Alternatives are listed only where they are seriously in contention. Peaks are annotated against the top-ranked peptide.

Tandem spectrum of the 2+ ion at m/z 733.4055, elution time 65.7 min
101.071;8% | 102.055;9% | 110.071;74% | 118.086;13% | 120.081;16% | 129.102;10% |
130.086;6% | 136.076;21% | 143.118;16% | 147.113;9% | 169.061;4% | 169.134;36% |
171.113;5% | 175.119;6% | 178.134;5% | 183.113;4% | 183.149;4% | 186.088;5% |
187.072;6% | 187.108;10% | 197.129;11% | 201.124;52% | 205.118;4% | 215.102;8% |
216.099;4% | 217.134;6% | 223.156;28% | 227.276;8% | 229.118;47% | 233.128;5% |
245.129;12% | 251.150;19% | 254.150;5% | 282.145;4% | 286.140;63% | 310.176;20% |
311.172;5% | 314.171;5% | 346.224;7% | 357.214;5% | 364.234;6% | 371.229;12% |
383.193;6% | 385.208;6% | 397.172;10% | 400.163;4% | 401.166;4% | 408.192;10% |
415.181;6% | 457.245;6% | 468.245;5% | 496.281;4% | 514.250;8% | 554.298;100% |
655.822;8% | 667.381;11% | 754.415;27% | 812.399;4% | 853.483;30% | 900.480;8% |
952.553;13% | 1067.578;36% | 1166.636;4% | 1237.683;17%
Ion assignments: 147.113: y1 +K, 310.176: y2 +Y, 457.245: y3 +F, 554.298: y4 +P, 667.381: y5 +L, 754.415: y6 +S, 853.483: y7 +V, 952.553: y8 +V, 1067.578: y9 +D, 1237.683: y11 +GI, 229.118: b2 +VE, 286.140: b3 +G, 514.250: b5 +ID, 129.102: y1-H2O, 130.086: y1-NH3, 201.124: a2, 143.118: internal GI-CO, 169.061: internal EG-H2O, 171.113: internal GI, 187.072: internal EG, 187.108: internal VS, 215.102: internal DV, 217.134: internal PF-CO, 245.129: internal PF, 314.171: internal DVV, 385.208: internal GIDV, 408.192: internal PFY, 415.181: internal EGID, 102.055: immonium E, 120.081: immonium F, 136.076: immonium Y
Best hit: VEGIDVVSLPFYK
Confidence in the match: firm, 99%
Not ruled out: none close
Modifications: none
Elemental formula: C70H108N14O20
Calculated mass: 1464.7864 Da
Error: +6.8 ppm
Explained intensity: 64%
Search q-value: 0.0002
Order not shown by the fragments: V1-E2

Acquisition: enzyme=trypsin. Fragmented by HCD.